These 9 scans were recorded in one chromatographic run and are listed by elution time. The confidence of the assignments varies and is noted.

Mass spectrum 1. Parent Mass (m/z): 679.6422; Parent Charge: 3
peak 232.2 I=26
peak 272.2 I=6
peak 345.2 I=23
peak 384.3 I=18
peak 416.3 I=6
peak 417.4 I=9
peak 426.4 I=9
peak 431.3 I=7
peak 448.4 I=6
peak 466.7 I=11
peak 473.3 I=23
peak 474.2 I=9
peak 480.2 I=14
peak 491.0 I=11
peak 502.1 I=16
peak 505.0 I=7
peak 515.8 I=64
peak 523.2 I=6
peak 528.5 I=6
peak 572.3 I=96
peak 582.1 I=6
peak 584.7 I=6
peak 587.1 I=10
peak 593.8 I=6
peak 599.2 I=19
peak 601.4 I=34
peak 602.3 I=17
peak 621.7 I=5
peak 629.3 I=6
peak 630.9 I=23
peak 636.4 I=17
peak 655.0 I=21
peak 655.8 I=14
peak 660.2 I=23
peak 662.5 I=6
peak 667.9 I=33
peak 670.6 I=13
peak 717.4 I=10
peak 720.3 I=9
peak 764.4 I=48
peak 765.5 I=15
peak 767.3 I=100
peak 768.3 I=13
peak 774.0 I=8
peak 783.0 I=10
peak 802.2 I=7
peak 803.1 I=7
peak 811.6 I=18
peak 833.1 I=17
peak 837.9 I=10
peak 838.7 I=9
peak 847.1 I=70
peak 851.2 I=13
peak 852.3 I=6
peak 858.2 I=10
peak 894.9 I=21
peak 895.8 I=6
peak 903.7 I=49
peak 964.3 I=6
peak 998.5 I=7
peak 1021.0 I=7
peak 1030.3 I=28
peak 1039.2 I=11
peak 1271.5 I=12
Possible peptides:
1. (+229.16)-SGQVYSFGC(+47.98)NDEGALGR - 85%
PTMs: a TMT 6/10/11-plex tag on the N-terminus and trioxidation on C9
Chemical formula: C81[13C]4H130N23[15N]O32S
Backbone bonds with an ion: 12 of 16
Protein's organism: Homo sapiens
Residues the ladder does not order: S1-Q3, C9-N10, G16-R17
Ions assigned: 847.1 (b(14) 2+), 903.7 (b(15) 2+), 764.4 (b(5)), 601.4 (b(4)), 232.2 (y(2)), 345.2 (y(3)), 473.3 (y(5)), 811.6 (b(13) 2+), 602.3 (y(6)), 502.1 (b(3)), 765.5 (b(5) isotope), 1039.2 (y(10)), 717.4 (y(7)), 783.0 (b(12) 2+), 837.9 (b(14)-H2O 2+), 426.4 (b(6) 2+), 774.0 (b(12)-H2O 2+), 998.5 (b(7)), 528.5 (b(8) 2+), 964.3 (y(9)-H2O), 584.7 (y(11)-H2O 2+), 593.8 (y(11) 2+)

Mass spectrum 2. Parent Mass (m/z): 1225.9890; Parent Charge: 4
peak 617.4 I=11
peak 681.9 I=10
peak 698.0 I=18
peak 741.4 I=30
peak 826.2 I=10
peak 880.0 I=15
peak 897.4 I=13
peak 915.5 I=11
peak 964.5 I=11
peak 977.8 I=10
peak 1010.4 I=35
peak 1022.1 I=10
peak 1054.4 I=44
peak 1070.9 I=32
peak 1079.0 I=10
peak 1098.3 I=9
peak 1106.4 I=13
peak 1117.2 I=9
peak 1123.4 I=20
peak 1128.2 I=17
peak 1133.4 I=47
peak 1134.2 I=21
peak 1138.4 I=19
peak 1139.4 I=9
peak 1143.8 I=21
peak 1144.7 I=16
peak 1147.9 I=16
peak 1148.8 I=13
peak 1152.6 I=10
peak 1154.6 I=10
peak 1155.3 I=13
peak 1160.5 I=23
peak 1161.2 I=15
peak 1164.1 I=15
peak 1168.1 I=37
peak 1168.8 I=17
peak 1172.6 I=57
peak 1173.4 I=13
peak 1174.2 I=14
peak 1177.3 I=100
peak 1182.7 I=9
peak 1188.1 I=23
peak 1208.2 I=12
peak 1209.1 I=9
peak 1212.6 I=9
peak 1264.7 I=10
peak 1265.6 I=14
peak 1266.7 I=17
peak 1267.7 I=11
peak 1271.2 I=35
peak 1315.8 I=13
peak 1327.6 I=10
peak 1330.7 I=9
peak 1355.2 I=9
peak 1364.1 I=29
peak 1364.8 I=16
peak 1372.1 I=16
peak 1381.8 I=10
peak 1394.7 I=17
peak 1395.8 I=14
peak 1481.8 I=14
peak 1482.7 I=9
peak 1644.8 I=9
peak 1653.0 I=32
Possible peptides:
1. (+229.16)-FTGYQAIQQQSS(+79.97)S(+79.97)ETEGEGGNTADAS(+79.97)S(+79.97)EEEGDRVEEDGK(+229.16) - 30%
2. (+229.16)-FTGYQAIQQQSSS(+79.97)ET(+79.97)EGEGGNTADAS(+79.97)S(+79.97)EEEGDRVEEDGK(+229.16) - 10%
3. (+229.16)-FTGYQAIQQQS(+79.97)S(+79.97)SETEGEGGNTADAS(+79.97)S(+79.97)EEEGDRVEEDGK(+229.16) - 10%
4. (+229.16)-FTGYQAIQQQSS(+79.97)SET(+79.97)EGEGGNTADAS(+79.97)S(+79.97)EEEGDRVEEDGK(+229.16) - 10%
The doubt is over which residue is modified.
Ions assigned (top candidate): 1010.4 (b(7)), 1271.2 (y(21) 2+), 1070.9 (y(16) 2+), 1364.1 (y(23) 2+), 1160.5 (b(19)-H3PO4 2+), 1138.4 (b(8)), 1266.7 (b(9)), 1394.7 (b(10)), 1372.1 (b(23)-H2O 2+), 1395.8 (b(10) isotope), 1481.8 (b(11)), 1106.4 (y(17) 2+), 897.4 (b(6)), 1267.7 (b(9) isotope), 617.4 (y(9) 2+), 826.2 (b(5)), 681.9 (y(10) 2+), 977.8 (y(14) 2+), 1212.6 (y(30) 3+), 1139.4 (b(8) isotope), 1482.7 (b(11) isotope)

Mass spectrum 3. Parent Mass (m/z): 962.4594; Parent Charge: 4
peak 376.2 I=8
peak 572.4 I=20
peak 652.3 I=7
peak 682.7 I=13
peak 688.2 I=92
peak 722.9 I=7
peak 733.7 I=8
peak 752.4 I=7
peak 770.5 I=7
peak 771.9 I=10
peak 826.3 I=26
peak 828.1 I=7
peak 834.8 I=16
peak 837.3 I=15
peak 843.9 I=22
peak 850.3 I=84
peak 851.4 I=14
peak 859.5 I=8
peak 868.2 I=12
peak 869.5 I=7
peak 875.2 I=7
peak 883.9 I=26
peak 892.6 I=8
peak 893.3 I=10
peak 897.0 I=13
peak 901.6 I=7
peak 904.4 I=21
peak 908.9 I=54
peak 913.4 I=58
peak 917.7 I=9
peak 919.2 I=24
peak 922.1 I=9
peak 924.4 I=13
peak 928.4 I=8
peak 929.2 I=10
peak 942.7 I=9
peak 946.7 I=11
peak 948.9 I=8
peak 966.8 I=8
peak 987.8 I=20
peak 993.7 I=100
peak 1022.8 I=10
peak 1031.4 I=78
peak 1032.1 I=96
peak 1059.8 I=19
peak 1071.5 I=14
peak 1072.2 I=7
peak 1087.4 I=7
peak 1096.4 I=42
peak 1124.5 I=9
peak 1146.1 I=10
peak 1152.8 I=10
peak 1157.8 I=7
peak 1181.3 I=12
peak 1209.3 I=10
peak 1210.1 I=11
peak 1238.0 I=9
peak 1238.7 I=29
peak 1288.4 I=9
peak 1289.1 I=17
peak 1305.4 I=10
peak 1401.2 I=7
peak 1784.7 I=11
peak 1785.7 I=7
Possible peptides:
1. (+229.16)-TAS(+79.97)T(+79.97)PTPPQTGGGLEPQAN(+0.98)GETPQVAVIVRPDDR - 25%
2. (+229.16)-TAST(+79.97)PT(+79.97)PPQTGGGLEPQANGETPQVAVIVRPDDR selected as M+1 - 20%
3. (+229.16)-TAST(+79.97)PTPPQT(+79.97)GGGLEPQANGETPQVAVIVRPDDR selected as M+1 - 20%
4. (+229.16)-TAS(+79.97)TPTPPQT(+79.97)GGGLEPQANGETPQVAVIVRPDDR selected as M+1 - 10%
Ions assigned (top candidate): 1032.1 (y(19) 2+), 850.3 (b(6)-H3PO4), 1096.4 (y(20) 2+), 1238.7 (y(24) 2+), 826.3 (y(24) 3+ or y(15) 2+), 1289.1 (y(25) 2+), 851.4 (b(6)-H3PO4 isotope), 1784.7 (b(15)), 1210.1 (y(23) 2+), 771.9 (b(13) 2+), 1124.5 (b(8)-H2O), 733.7 (y(13) 2+), 892.6 (b(16)-H3PO4 2+), 1785.7 (b(15) isotope), 722.9 (b(13)-H3PO4 2+), 652.3 (b(4)-H3PO4)

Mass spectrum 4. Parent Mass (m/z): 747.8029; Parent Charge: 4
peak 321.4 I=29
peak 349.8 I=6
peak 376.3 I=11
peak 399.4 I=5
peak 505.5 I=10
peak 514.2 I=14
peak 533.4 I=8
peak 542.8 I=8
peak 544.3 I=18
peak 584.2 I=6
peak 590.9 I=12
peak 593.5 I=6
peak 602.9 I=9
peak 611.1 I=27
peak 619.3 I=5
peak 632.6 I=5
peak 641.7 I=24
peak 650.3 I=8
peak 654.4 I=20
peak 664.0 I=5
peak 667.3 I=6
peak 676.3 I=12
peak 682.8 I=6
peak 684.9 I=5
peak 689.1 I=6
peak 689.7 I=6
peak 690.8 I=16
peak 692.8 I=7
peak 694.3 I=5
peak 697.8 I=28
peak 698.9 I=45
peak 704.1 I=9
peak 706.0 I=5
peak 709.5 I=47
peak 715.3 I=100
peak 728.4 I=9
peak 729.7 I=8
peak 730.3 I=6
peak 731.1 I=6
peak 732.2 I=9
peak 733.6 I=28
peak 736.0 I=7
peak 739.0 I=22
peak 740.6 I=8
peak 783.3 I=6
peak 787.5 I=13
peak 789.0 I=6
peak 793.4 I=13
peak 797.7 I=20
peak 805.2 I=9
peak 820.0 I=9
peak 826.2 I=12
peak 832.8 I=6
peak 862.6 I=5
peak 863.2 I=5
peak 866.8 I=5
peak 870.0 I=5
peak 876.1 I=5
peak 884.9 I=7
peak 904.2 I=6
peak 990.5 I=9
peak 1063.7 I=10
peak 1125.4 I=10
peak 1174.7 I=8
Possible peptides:
1. (+229.16)-FNS(+79.97)ES(+79.97)ES(+79.97)GSEASSPDYFGPPAK(+229.16) - 20%
2. (+229.16)-FNS(+79.97)ES(+79.97)ESGS(+79.97)EASSPDYFGPPAK(+229.16) - 15%
3. (+229.16)-FNS(+79.97)ESES(+79.97)GS(+79.97)EASSPDYFGPPAK(+229.16) - 10%
4. (+229.16)-FNSES(+79.97)ES(+79.97)GS(+79.97)EASSPDYFGPPAK(+229.16) - 5%
The doubt is over which residue is modified.
Ions assigned (top candidate): 698.9 (y(5)), 321.4 (y(4) 2+), 733.6 (y(12) 2+), 611.1 (y(9) 2+), 641.7 (y(4)), 654.4 (y(10) 2+ or b(8) 2+), 544.3 (y(3)), 787.5 (b(4)), 376.3 (y(1)), 1063.7 (b(16)-H2O 2+), 1174.7 (b(18) 2+), 349.8 (y(5) 2+), 870.0 (y(15) 2+), 876.1 (b(13)-H2O 2+)

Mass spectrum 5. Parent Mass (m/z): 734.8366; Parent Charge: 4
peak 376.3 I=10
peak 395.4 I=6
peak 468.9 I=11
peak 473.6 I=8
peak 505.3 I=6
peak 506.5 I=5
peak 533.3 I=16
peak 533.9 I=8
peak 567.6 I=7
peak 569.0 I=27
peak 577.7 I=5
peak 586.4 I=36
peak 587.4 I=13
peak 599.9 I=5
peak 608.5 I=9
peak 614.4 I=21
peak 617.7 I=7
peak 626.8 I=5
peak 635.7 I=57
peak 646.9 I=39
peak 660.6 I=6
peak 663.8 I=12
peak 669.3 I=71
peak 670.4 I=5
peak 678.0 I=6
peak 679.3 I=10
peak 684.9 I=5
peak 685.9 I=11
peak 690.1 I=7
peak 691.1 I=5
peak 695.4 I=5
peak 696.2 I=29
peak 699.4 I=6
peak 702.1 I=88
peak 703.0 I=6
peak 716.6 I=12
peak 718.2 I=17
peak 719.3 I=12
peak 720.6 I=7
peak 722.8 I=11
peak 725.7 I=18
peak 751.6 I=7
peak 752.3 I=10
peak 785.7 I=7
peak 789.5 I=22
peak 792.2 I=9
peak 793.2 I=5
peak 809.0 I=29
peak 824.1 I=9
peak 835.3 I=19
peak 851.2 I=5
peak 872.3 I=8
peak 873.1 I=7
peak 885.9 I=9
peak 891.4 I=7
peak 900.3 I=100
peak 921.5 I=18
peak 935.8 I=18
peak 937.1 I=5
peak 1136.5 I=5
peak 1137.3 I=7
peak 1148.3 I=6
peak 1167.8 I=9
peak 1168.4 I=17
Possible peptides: unassigned

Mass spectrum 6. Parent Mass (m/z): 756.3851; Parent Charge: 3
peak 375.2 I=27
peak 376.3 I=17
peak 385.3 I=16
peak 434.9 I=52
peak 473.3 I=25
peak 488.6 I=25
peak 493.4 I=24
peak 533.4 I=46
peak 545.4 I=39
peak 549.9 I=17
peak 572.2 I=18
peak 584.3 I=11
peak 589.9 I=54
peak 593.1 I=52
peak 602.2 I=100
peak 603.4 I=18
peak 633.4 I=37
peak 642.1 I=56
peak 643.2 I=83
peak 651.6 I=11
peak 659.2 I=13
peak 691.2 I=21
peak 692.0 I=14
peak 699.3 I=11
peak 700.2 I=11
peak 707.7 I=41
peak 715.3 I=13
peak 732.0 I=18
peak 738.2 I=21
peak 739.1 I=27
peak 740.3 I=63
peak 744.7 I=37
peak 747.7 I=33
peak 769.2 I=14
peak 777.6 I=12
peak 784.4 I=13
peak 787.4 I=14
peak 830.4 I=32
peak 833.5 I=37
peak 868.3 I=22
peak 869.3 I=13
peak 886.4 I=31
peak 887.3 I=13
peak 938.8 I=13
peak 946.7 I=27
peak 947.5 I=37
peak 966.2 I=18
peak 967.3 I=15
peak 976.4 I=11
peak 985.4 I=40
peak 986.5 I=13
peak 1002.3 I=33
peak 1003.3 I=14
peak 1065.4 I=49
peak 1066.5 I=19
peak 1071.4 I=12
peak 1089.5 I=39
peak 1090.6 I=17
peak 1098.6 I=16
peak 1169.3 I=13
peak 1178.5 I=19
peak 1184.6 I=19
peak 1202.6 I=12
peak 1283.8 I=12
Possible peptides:
1. (+229.16)-GVAENSVVIS(+79.97)N(+0.98)GDINLSLR - 90%
PTMs: a TMT 6/10/11-plex tag on the N-terminus, phosphorylation on S10 and deamidation on N11
Chemical formula: C90[13C]4H161N25[15N]O36P
Backbone bonds with an ion: 10 of 18
Protein's organism: Homo sapiens
Residues the ladder does not order: G1-N5, N11-G12, N15-L16, S17-R19
Ions assigned: 602.2 (y(5)), 985.4 (b(8)), 833.5 (b(14) 2+), 633.4 (b(10) 2+), 1002.3 (y(9)), 830.4 (y(7)), 886.4 (b(7)), 946.7 (b(16) 2+), 375.2 (y(3)), 868.3 (b(7)-H2O), 691.2 (y(12) 2+ or b(11) 2+), 1184.6 (y(11)-H3PO4), 603.4 (y(5) isotope), 549.9 (b(9) 2+), 1098.6 (b(9)), 769.2 (b(6)-H2O), 787.4 (b(6)), 1003.3 (y(9) isotope), 784.4 (y(14) 2+ or b(14)-H3PO4 2+), 715.3 (y(6)), 986.5 (b(8) isotope), 1169.3 (y(10)), 869.3 (b(7)-H2O isotope), 1071.4 (y(10)-H3PO4), 584.3 (b(10)-H3PO4 2+ or y(5)-H2O), 700.2 (b(5))

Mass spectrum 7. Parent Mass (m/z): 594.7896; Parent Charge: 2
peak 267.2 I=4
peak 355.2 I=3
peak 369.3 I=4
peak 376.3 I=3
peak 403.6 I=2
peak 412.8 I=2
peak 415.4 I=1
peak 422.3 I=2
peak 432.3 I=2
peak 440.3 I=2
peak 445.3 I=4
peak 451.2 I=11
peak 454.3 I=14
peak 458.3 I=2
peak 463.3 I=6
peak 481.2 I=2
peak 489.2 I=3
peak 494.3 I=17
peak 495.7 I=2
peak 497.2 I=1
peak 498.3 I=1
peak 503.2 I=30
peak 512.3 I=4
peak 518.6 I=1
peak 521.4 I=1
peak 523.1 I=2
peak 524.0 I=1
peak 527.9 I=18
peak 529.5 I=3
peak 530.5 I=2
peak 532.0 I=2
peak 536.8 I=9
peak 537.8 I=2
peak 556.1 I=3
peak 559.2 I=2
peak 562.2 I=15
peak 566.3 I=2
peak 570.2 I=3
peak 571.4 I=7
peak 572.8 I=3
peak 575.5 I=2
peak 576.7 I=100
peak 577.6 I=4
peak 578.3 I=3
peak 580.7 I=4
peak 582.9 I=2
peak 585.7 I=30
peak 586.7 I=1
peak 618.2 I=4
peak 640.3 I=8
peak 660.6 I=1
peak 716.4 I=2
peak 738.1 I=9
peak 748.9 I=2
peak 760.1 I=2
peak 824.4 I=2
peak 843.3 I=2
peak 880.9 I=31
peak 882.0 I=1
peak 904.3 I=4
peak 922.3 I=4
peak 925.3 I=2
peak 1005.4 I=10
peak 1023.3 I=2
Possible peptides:
1. (+229.16)-IDIS(+79.97)PSTF - 99%
PTMs: a TMT 6/10/11-plex tag on the N-terminus and phosphorylation on S4
Chemical formula: C48[13C]4H83N9[15N]O19P
Backbone bonds with an ion: 3 of 7
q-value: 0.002
Protein's organism: Homo sapiens
Cleavage: one end was not made by the enzyme
Residues the ladder does not order: I1-I3, P5-S6, T7-F8
Ions assigned: 585.7 (prec-H2O 2+), 451.2 (y(4)), 1005.4 (b(7)-H2O), 738.1 (b(4)), 640.3 (b(4)-H3PO4), 571.4 (b(3)), 922.3 (b(6)), 267.2 (y(2)), 618.2 (y(5)), 904.3 (b(6)-H2O), 824.4 (b(6)-H3PO4), 440.3 (b(2)-H2O)

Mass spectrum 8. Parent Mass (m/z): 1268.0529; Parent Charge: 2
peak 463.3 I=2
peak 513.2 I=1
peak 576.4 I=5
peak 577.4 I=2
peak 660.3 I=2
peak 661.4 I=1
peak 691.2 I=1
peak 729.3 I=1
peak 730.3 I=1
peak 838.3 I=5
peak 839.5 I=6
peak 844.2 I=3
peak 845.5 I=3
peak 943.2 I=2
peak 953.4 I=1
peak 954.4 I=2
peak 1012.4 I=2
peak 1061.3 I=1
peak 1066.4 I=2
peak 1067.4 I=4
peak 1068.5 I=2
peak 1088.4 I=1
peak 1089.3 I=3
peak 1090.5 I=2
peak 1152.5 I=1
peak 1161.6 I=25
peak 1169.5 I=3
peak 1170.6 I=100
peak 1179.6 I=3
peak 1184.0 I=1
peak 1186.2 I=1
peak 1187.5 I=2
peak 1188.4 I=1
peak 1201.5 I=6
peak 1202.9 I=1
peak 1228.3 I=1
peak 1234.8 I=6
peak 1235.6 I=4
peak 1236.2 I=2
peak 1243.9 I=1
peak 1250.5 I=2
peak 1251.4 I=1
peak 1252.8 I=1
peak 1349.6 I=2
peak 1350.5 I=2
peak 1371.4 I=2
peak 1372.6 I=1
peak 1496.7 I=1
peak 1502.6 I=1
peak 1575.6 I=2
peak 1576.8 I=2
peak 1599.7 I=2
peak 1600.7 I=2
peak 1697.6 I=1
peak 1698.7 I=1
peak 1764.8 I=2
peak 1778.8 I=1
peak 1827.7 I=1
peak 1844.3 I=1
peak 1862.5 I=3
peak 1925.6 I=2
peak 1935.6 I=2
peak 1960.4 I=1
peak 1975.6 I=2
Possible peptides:
1. (+229.16)-SPVFS(+79.97)DEDS(+79.97)DLDFDISK(+229.16) selected as M+1 - 85%
2. (+229.16)-S(+79.97)PVFSDEDS(+79.97)DLDFDISK(+229.16) selected as M+1 - 5%
The doubt is over which residue is modified.
PTMs: a TMT 6/10/11-plex tag on the N-terminus, phosphorylation on S5, phosphorylation on S9 and a TMT 6/10/11-plex tag on K17
Chemical formula: C99[13C]8H164N20[15N]2O44P2
Backbone bonds with an ion: 3 of 16
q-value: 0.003
Protein's organism: Homo sapiens
Residues the ladder does not order: S1-D12, F13-D14, S16-K17
Ions assigned (top candidate): 576.4 (y(3)), 838.3 (y(5)), 1169.5 (b(8)-NH3), 844.2 (b(6)-H3PO4), 1250.5 (y(9)-H3PO4), 577.4 (y(3) isotope), 463.3 (y(2)), 1251.4 (y(9)-H3PO4 isotope), 729.3 (b(5)-H3PO4)

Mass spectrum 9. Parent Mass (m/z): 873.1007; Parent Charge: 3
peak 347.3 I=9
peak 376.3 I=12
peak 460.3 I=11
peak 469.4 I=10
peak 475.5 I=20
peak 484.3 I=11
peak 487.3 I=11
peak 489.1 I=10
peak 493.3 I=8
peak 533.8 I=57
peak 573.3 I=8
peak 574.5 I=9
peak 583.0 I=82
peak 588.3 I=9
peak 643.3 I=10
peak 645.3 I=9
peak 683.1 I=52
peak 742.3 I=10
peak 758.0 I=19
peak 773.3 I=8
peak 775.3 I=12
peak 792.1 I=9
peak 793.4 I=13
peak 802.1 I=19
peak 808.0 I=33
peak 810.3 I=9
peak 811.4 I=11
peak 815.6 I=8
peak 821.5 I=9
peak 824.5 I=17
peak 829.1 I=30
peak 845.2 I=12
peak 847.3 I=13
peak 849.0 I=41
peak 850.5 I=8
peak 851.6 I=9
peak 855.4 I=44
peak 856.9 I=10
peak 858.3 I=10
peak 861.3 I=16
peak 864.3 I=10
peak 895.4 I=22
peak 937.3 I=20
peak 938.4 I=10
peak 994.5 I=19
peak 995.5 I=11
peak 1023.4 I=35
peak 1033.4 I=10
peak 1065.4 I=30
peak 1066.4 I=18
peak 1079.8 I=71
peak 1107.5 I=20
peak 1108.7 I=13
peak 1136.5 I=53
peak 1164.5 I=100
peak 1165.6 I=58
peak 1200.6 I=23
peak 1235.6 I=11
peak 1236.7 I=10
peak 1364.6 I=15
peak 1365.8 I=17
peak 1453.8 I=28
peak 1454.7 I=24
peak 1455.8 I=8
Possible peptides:
1. (+229.16)-EGASS(+79.97)PVQVPGPVAASTEALLQEA - 80%
2. (+229.16)-EGAS(+79.97)SPVQVPGPVAASTEALLQEA - 5%
The doubt is over which residue is modified.
Protein's organism: Homo sapiens
Ions assigned (top candidate): 1164.5 (b(9)), 1079.8 (b(20) 2+), 1165.6 (b(9) isotope), 1136.5 (b(21) 2+), 1023.4 (b(19) 2+), 829.1 (b(15) 2+), 1065.4 (b(8)), 1453.8 (y(15)), 1454.7 (y(15) isotope), 1200.6 (b(22) 2+), 937.3 (b(7)), 758.0 (b(13) 2+), 1066.4 (b(8) isotope), 793.4 (b(14) 2+), 487.3 (b(3)), 460.3 (y(4)), 643.3 (b(5)-H3PO4), 347.3 (y(3)), 810.3 (a(6)), 573.3 (y(5)), 773.3 (y(7))

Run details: The sample was taken from Homo sapiens. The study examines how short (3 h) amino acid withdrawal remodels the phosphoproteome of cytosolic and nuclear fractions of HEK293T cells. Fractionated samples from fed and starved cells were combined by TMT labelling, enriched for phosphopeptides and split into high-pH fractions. Experimental condition: strain: HEK293T; material: cells; extract: phosphopeptide enrichment (Fe-NTA); fraction: 4. Protease used: trypsin. Mass spectrometer: Orbitrap Fusion Lumos. Fragmentation method: CID. Fragment tolerance: 0.5 m/z.